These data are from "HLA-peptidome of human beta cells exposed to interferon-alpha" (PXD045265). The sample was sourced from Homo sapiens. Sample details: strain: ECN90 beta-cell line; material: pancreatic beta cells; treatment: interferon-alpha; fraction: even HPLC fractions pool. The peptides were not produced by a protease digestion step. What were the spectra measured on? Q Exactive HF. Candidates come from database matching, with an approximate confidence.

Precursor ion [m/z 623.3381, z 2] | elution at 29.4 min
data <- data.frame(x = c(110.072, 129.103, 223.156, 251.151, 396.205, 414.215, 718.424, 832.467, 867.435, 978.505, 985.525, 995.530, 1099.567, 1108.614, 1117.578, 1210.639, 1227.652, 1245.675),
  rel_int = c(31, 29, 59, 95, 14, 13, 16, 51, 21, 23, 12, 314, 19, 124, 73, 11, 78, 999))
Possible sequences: {"HLYNSLTRNK": "99%"}
Modified residues: none; Elemental formula: C54H88N18O16; Precursor mass error: -0.7 ppm; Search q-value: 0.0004; Protein: Cysteine--tRNA ligase, cytoplasmic (CARS1, P49589); Organism: Homo sapiens; Observed mass: 1244.662 Da
Ions assigned:
precursor 1245.675
y_8 995.530
y_9 1108.614
b_2 251.151
a_2 223.156
y_7 832.467
imm. H 110.072
y_1-H2O 129.103
y_8-NH3 978.505
b_9 1099.567
y_6 718.424
b_3-H2O 396.205
b_3 414.215
b_8 985.525